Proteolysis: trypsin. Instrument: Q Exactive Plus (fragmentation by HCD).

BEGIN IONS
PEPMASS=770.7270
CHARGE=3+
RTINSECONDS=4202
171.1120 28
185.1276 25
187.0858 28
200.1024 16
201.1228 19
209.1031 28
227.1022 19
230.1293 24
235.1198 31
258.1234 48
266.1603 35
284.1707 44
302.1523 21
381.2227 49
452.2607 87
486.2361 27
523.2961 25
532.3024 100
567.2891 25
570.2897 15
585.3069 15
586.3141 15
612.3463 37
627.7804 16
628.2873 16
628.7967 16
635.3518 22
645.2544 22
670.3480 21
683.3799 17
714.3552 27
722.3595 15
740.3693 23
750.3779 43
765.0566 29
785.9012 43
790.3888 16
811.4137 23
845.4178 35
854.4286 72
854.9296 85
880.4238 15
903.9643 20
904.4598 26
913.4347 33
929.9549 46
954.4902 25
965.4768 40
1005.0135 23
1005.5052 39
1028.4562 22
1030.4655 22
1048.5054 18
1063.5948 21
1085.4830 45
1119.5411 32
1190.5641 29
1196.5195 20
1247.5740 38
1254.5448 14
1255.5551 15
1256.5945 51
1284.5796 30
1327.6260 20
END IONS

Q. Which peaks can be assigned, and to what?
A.
* 284.1707 = y2
* 381.2227 = y3
* 452.2607 = y4
* 567.2891 = y5
* 1063.5948 = y9
* 532.3024 = y9++
* 750.3779 = y13++
* 785.9012 = y14++
* 854.4286 = y15++
* 903.9643 = y16++
* 954.4902 = y17++
* 1005.0135 = y18++
* 171.1120 = b2
* 302.1523 = b3
* 740.3693 = b7
* 811.4137 = b8
* 1247.5740 = b12
* 929.9549 = b17++
* 965.4768 = b18++
* 266.1603 = y2-H2O
* 523.2961 = y9-H2O++
* 845.4178 = y15-H2O++
* 486.2361 = b5-H2O
* 585.3069 = b6-H2O
* 722.3595 = b7-H2O
* 765.0566 = parent-NH3+++
* 201.1228 = int(TV)
* 209.1031 = int(HA)
* 235.1198 = int(PH)
* 854.9296 = y15++ M+1
* 904.4598 = y16++ M+1

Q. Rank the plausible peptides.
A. GLMTTVHAYTGDQRLVDAPHK, 0.99